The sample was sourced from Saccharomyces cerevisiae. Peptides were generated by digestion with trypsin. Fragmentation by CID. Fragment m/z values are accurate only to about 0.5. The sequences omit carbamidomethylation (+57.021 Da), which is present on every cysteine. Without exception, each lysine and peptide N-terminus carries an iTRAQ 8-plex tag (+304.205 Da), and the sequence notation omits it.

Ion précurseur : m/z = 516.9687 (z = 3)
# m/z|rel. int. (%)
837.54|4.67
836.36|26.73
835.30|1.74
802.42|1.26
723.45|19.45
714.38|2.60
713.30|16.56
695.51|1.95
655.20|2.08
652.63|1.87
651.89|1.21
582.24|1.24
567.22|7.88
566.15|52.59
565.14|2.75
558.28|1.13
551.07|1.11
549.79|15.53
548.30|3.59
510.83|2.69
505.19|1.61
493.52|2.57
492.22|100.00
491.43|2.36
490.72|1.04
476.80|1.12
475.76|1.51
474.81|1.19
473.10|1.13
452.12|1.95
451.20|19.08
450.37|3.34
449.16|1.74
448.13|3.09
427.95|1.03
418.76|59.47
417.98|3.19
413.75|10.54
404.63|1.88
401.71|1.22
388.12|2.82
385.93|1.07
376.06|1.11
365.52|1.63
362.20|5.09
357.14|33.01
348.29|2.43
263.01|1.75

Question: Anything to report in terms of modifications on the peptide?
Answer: No, nothing to report.

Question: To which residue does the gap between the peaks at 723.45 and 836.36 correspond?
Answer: Observed difference: 112.91. Matching residue: leucine or isoleucine (L/I). Residue mass: 113.08.

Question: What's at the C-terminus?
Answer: K = lysine.

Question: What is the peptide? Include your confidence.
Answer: EAFALFDK
Confidence: confident, 99%

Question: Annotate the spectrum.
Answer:
- b6 2+, 492.22
- b5 2+, 418.76
- y2, 566.15
- y3 2+, 357.14
- b5, 836.36
- b4, 723.45
- y1, 451.20
- y3, 713.30
- y4 2+, 413.75
- y2 isotope, 567.22
- b4 2+, 362.20
- b5 isotope, 837.54
- y2-H2O, 548.30
- precursor-H2O 3+, 510.83
- y3 isotope, 714.38
- y1 isotope, 452.12

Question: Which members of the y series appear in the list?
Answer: y1, y2, y3 and y4.

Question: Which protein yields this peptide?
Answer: Calmodulin (CMD1, P06787), residues 15 to 22.